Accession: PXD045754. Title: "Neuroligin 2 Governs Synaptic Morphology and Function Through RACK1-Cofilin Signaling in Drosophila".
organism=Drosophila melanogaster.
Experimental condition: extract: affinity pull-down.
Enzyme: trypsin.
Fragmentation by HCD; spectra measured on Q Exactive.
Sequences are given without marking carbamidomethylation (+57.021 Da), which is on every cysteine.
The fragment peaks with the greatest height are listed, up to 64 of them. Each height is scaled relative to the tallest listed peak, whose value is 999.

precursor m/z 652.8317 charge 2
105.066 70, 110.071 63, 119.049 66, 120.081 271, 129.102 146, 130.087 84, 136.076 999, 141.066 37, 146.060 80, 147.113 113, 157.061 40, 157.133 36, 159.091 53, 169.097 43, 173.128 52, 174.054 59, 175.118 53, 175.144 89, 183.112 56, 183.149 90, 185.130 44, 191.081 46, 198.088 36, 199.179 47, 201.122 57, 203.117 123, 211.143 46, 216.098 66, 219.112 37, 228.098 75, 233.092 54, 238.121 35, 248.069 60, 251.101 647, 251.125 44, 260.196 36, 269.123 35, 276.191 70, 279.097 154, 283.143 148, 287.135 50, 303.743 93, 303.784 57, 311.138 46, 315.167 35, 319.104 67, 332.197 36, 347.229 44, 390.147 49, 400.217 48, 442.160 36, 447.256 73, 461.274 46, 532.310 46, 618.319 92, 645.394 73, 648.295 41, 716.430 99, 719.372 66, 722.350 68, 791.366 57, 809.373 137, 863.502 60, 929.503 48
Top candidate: DYYFALANTVK
Match probability: 0.99
PTMs: none
Elemental formula: C62H89N13O18
Matched intensity: 62%
Backbone bonds with an ion: 8 of 10
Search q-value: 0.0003
Observed mass: 1303.649 Da
Residues the ladder does not order: D1-Y2, T9-V10
Fragment assignments: Imm-F 120.08, y_1-H2O 129.10, y_1-NH3 130.09, Imm-Y 136.08, y_1 147.11, AL-CO internal 157.13, TV-CO internal 173.13, TV-H2O internal 183.11, AL internal 185.13, NT-H2O internal 198.09, TV internal 201.12, NT internal 216.10, FA internal 219.11, a_2 251.10, ANT-H2O internal 269.12, b_2 279.10, YF-CO internal 283.14, ANT internal 287.14, YF internal 311.14, NTV internal 315.17, FAL internal 332.20, y_3 347.23, LANT internal 400.22, b_3 442.16, y_4 461.27, y_5 532.31, y_6 645.39, y_7 716.43, y_8 863.50